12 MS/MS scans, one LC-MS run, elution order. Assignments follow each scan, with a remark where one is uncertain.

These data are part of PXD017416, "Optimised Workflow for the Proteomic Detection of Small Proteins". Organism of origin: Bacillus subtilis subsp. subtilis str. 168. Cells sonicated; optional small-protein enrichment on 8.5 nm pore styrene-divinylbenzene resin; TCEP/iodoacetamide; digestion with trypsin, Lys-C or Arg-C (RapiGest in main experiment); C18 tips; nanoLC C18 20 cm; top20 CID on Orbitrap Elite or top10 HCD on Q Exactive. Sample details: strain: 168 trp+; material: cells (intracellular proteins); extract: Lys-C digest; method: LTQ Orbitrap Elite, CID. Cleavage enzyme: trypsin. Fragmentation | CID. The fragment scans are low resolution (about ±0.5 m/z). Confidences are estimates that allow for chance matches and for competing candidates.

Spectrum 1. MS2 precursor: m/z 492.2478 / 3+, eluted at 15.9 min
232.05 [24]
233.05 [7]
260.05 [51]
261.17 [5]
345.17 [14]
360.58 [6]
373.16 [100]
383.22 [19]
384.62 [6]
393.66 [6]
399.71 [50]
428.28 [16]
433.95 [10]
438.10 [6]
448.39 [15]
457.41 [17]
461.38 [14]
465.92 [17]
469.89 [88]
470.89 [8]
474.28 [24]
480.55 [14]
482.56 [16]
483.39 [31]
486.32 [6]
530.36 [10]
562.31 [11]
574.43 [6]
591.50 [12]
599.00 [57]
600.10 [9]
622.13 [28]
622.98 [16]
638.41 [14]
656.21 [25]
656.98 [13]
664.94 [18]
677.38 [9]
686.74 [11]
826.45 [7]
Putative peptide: YDHRILDQSAEK, 99%
Peaks accounted for: 399.71 b(6)++ or y(10)+++ | 448.39 b(7)-H2O++ | 457.41 b(7)++ | 486.32 precursor-H2O+++ | 530.36 y(9)++ | 562.31 y(5)+ | 591.50 b(10)-H2O++ | 599.00 y(10)++ | 664.94 b(11)++ | 677.38 y(6)+

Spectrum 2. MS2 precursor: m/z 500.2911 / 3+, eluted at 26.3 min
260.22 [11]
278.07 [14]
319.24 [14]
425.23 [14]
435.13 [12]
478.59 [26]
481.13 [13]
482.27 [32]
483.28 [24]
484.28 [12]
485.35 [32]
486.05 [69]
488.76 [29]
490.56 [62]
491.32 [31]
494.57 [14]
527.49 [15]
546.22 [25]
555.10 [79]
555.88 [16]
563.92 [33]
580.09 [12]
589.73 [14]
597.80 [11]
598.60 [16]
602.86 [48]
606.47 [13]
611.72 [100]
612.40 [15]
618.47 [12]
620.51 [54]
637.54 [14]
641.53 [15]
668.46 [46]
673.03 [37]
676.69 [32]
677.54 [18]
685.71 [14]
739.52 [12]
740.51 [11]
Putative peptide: [+26.0157]-KADRIAAEGSTLIK, 75%
Peaks accounted for: 260.22 y(2)+ | 494.57 precursor-H2O+++ | 563.92 b(11)++ | 580.09 y(11)++ | 618.47 y(6)+ | 620.51 b(12)++ | 637.54 y(12)++ | 673.03 y(13)++ | 676.69 b(13)++

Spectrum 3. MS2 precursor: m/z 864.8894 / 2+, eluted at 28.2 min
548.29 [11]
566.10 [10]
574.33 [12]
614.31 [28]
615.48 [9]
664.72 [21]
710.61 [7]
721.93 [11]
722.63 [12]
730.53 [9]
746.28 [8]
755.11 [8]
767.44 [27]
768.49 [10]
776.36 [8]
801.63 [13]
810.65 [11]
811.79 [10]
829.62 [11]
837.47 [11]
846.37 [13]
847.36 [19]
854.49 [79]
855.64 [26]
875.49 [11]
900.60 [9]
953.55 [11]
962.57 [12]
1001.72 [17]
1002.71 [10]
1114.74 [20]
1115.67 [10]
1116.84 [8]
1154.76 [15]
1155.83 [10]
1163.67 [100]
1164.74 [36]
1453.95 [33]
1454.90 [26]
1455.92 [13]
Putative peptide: GYSEEPLVSGDYNGNK, 90%
Peaks accounted for: 548.29 b(5)-H2O+ | 710.61 y(6)+ | 755.11 y(14)++ | 767.44 y(7)+ | 768.49 y(7)+ isotope | 776.36 b(7)+ | 837.47 y(8)-NH3+ | 854.49 y(8)+ | 855.64 y(8)+ isotope | 875.49 b(8)+ | 953.55 y(9)+ | 962.57 b(9)+ | 1163.67 y(11)+ | 1164.74 y(11)+ isotope

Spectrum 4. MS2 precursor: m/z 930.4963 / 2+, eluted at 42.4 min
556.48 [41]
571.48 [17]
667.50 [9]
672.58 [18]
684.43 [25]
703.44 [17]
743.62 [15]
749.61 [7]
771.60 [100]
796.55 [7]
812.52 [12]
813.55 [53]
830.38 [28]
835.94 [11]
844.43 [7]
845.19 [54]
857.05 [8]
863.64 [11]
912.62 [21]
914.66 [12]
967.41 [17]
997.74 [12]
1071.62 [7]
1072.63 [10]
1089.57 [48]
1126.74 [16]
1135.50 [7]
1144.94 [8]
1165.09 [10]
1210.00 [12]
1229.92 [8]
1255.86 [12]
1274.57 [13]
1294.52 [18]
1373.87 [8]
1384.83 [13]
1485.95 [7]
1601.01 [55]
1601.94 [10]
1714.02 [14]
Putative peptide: [+57.0215]-IFRVVVPEEEETDIK, 35%
Peaks accounted for: 556.48 b(4)-NH3+ | 672.58 b(5)+ | 743.62 a(6)+ | 771.60 b(6)+ | 863.64 y(7)+ | 997.74 b(8)+ | 1071.62 y(9)-H2O+ | 1072.63 y(9)-NH3+ | 1089.57 y(9)+ | 1126.74 b(9)+ | 1255.86 b(10)+ | 1384.83 b(11)+ | 1485.95 b(12)+ | 1601.01 b(13)+ | 1601.94 b(13)+ isotope | 1714.02 b(14)+

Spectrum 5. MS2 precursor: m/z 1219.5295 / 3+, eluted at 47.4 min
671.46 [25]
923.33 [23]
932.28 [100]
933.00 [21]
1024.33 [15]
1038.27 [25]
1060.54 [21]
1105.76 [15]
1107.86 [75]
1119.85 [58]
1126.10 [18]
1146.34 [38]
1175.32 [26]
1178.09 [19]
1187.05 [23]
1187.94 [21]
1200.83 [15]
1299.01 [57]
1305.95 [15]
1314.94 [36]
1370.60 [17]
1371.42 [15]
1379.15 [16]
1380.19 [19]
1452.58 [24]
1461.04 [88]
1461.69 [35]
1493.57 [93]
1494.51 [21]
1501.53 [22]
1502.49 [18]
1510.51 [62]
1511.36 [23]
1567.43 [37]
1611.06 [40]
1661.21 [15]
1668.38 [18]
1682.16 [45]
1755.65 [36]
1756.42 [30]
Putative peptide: GYDTSIVYEFN[+0.9840]EYPDARSGRC[+57.0215]DNC[+57.0215]DYTLFK, 35%; GYDTSIVYEFNEYPDARSGRC[+57.0215]DN[+0.9840]C[+57.0215]DYTLFK, 10%
Peaks accounted for (best match): 671.46 y(5)+ | 923.33 y(15)-NH3++ or y(15)-H2O++ | 932.28 y(15)++ | 1038.27 y(17)++ | 1060.54 y(8)+ | 1107.86 y(27)+++ | 1119.85 y(18)++ | 1146.34 y(28)+++ | 1175.32 y(9)+ or b(10)+ | 1200.83 y(29)+++ | 1299.01 b(22)++ | 1305.95 y(21)-H2O++ | 1314.94 y(21)++ | 1370.60 y(22)-H2O++ | 1452.58 y(23)-NH3++ or y(23)-H2O++ | 1461.04 y(23)++ | 1493.57 b(25)++ | 1501.53 y(24)-H2O++ | 1510.51 y(24)++ | 1567.43 y(25)++ | 1611.06 y(26)++ | 1661.21 y(27)++ | 1682.16 b(28)++ | 1755.65 b(29)++

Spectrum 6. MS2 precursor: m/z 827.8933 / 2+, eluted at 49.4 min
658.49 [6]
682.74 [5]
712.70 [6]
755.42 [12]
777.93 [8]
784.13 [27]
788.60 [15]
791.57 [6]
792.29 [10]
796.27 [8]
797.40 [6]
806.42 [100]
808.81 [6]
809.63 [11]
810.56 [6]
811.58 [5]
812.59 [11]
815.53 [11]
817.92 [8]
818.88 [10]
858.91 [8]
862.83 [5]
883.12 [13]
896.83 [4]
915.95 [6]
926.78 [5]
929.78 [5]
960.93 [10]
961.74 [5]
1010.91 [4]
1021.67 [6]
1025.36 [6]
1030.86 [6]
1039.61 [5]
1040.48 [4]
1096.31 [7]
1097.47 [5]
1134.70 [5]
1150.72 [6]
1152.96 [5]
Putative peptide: [+26.0157]-EEGYESYLHLFNK, 30%
Peaks accounted for: 658.49 y(5)+ | 818.88 precursor-H2O++ | 1021.67 y(8)+ | 1150.72 y(9)+

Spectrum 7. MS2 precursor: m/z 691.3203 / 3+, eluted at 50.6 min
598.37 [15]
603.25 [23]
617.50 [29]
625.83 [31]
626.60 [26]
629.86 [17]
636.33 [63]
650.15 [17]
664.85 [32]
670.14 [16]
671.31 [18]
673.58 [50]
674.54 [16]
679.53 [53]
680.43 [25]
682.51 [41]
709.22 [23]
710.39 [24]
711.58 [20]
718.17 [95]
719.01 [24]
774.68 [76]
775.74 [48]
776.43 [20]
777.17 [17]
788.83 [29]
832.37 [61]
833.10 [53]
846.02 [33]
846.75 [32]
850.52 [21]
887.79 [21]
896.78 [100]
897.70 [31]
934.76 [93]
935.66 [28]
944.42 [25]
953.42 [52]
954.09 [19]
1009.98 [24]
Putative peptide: GFGFIERENGDDVFVHFS, 85%
Peaks accounted for: 636.33 y(5)+ | 832.37 y(14)++ | 850.52 y(7)+ | 934.76 y(16)++

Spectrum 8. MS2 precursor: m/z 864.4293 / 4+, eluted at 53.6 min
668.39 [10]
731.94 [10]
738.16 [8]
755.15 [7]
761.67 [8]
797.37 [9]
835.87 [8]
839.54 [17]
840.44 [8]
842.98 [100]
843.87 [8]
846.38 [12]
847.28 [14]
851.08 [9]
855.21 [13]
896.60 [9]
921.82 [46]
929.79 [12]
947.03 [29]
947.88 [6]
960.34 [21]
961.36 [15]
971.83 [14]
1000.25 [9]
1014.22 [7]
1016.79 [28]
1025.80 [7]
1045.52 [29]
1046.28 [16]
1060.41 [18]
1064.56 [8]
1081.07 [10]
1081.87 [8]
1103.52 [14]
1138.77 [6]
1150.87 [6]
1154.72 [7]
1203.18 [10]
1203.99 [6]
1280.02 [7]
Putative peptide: QLVVPMRRELTGAGFEELTTAEEVENFMEK selected as M+1, 80%; Q[+0.9840]LVVPMRRELTGAGFEELTTAEEVENFMEK, 5%
Peaks accounted for (best match): 668.39 y(5)+ or b(6)+ | 755.15 b(14)++ | 797.37 y(6)+ | 896.60 y(7)+ | 929.79 y(24)+++ or b(25)+++ | 1014.22 b(18)++ | 1016.79 b(27)+++ | 1060.41 b(28)+++ | 1064.56 b(19)++ | 1103.52 b(29)+++ or y(29)-H2O+++ | 1150.87 b(21)++ | 1154.72 y(9)+ | 1280.02 b(23)++

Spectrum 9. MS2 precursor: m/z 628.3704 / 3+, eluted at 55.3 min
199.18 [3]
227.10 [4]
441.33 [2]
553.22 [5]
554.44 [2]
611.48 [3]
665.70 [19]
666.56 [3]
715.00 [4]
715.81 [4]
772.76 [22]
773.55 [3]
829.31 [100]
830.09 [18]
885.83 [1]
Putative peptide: LIIDVPEENLRFILAK, 90%
Peaks accounted for: 199.18 a(2)+ | 227.10 b(2)+ | 553.22 y(14)+++ | 665.70 y(11)++ | 715.00 y(12)++ | 772.76 y(13)++ | 829.31 y(14)++

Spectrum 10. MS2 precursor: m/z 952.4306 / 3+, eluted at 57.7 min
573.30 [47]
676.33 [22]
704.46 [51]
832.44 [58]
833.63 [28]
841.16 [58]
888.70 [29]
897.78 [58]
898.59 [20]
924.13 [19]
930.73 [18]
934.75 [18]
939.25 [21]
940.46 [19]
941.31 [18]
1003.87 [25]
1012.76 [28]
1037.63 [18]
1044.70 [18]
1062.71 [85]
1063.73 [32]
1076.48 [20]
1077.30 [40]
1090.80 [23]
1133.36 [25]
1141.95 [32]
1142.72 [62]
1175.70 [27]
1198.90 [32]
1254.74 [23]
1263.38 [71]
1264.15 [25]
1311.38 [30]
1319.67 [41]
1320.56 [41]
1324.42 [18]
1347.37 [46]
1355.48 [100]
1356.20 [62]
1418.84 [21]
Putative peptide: C[+57.0215]RN[+0.9840]DEPYTTDAINEITEQMNQLAK, 55%; C[+57.0215]R[+0.9840]NDEPYTTDAINEITEQMNQLAK, 35%
Peaks accounted for (best match): 573.30 y(5)+ | 676.33 b(5)+ | 704.46 y(6)+ | 832.44 y(7)+ | 833.63 y(7)+ isotope | 841.16 b(14)++ | 888.70 b(15)-H2O++ | 897.78 b(15)++ | 939.25 b(16)-H2O++ | 1012.76 b(17)++ | 1037.63 b(8)+ | 1044.70 y(9)-H2O+ | 1062.71 y(9)+ | 1063.73 y(9)+ isotope | 1076.48 b(18)++ | 1090.80 y(19)++ | 1141.95 b(19)++ | 1175.70 y(10)+ | 1198.90 b(20)++ | 1263.38 b(21)++ | 1319.67 b(22)++ | 1324.42 b(11)+ | 1355.48 b(23)++ | 1418.84 y(12)+

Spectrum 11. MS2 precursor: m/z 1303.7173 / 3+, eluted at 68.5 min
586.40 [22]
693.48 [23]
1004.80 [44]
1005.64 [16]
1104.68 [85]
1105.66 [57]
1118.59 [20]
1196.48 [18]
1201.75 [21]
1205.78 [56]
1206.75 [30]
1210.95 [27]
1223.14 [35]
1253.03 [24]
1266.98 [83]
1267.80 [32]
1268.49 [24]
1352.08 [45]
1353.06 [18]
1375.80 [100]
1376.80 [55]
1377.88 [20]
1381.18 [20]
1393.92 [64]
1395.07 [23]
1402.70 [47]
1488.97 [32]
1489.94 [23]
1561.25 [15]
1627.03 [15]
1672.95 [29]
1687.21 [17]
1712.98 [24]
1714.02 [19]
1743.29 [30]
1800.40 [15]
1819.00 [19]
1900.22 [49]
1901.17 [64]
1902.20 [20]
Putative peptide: LEGGEGVFESIRALTLGGIPVVSHLGLTPQSVGVLGGYK selected as M+2, 90%
Peaks accounted for: 693.48 y(7)+ | 1004.80 y(20)++ | 1104.68 y(11)+ | 1105.66 y(11)+ isotope | 1118.59 b(11)+ | 1205.78 y(12)+ | 1206.75 y(12)+ isotope | 1266.98 b(25)++ | 1352.08 b(27)++ | 1375.80 y(14)+ | 1376.80 y(14)+ isotope | 1402.70 b(28)++ | 1488.97 y(15)+ | 1489.94 y(15)+ isotope | 1672.95 b(16)+ | 1712.98 y(17)+ | 1714.02 y(17)+ isotope | 1900.22 b(19)+ | 1901.17 b(19)+ isotope

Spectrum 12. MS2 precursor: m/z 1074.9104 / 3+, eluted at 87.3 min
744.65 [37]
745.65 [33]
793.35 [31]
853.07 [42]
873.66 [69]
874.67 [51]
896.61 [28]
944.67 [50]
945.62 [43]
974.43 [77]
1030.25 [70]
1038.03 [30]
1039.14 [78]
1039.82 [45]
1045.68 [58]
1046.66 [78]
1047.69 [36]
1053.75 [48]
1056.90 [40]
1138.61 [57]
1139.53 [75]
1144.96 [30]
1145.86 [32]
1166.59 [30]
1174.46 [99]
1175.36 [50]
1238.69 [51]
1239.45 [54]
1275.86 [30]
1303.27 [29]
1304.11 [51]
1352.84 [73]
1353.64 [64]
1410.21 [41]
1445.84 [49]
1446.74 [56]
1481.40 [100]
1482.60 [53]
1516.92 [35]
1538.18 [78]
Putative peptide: no reliable match